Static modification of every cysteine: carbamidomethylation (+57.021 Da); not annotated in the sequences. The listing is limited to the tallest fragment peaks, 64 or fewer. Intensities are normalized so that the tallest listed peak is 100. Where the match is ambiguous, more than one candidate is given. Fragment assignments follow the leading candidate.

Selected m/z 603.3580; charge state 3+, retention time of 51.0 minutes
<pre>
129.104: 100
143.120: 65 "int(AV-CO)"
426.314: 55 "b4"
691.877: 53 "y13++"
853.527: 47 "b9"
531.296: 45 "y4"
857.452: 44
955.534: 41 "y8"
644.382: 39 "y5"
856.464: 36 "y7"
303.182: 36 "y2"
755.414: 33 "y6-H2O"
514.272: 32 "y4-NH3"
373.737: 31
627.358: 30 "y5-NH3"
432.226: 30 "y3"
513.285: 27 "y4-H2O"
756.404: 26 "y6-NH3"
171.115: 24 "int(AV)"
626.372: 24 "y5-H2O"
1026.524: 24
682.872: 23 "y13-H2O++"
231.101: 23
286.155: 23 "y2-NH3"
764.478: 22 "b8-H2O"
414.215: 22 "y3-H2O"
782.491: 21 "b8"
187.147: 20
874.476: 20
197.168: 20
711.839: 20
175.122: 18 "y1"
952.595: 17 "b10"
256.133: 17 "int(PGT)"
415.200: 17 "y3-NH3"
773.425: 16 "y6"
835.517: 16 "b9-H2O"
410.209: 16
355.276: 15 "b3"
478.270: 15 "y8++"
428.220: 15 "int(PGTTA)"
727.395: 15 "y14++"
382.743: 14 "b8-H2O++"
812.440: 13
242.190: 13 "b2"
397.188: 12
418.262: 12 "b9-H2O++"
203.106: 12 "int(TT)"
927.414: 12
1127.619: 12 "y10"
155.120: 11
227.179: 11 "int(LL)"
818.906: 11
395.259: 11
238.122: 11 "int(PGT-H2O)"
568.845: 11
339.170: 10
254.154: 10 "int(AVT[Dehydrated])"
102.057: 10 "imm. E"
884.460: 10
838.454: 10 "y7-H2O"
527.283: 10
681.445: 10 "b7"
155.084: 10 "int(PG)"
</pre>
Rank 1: KLLAPGTTAVT[Dehydrated]ELVEQR
Match probability: 0.85
Could also be: something unlisted [0.15]
Formula: C80H138N22O25
Monoisotopic mass: 1807.0203 Da
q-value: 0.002
Protein: Fructose-1,6-bisphosphate aldolase, class II (fba, A0A1D2LKQ5)
Protein's organism: Brochothrix thermosphacta
Observed mass: 1807.052 Da

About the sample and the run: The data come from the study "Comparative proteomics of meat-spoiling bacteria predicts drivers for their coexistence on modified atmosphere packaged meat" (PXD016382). Sample conditions: material: bacterial cells; medium: meat simulation medium; time: exponential growth phase. The peptides result from digestion with trypsin. MS2 spectra: HCD, acquired on Q Exactive HF-X.